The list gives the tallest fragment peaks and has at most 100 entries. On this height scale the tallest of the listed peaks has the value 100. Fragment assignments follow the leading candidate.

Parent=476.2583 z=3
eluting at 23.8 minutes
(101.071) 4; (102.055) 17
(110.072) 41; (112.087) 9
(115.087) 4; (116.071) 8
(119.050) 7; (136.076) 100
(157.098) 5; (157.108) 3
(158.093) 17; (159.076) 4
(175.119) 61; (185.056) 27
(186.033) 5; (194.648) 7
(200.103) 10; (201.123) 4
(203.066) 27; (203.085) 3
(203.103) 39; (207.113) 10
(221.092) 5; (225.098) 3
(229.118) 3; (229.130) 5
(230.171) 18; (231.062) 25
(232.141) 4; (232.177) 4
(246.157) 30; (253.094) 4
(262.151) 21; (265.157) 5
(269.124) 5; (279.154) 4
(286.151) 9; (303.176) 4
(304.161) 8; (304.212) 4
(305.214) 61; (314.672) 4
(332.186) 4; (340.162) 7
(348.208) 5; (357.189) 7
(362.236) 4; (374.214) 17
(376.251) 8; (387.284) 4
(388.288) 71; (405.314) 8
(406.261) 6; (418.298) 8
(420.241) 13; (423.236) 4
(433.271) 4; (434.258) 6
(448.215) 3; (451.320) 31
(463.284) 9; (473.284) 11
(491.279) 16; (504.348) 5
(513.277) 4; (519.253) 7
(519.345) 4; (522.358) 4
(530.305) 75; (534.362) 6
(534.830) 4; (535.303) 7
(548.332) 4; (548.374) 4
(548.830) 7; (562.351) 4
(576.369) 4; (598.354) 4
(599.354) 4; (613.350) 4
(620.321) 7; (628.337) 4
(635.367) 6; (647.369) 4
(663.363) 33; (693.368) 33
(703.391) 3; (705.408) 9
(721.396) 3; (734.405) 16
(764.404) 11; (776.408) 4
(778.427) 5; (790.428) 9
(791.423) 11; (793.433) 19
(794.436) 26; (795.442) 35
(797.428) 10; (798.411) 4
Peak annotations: 101.071 imm(Q) | 112.087 imm(R-NH3) | 136.076 imm(Y) | 157.108 y1-H2O | 158.093 y1-NH3 | 175.119 y1 | 203.066 a2 | 231.062 b2 | 286.151 y2-NH3 | 303.176 y2 | 305.214 intact tag | 332.186 b3++ | 357.189 y3-NH3 | 374.214 y3 | 473.284 y4 | 513.277 y5-NH3 | 530.305 y5 | 635.367 a3 | 647.369 y9-H2O++ | 663.363 b3 | 693.368 y6 | 734.405 b4 | 764.404 y7
Best candidate: DDK[+304.2071]AYGVAQR, high, 99%
Mods: a TMTpro tag on K3
Elemental formula: C55[13C]7H100N16[15N]2O20
Monoisotopic mass: 1425.7537 Da
Share of listed intensity explained: 42%
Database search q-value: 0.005
Protein match: Small ribosomal subunit protein RACK1z (RACK1A, O24456)
Location: 48-57
Taxon: Arabidopsis thaliana
Order taken from the database: none

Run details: The sample was prepared from Arabidopsis thaliana. Experimental condition: material: seedlings; medium: MS solid medium. The sample was digested using trypsin. Acquisition details: instrument Q Exactive HF, fragmentation HCD.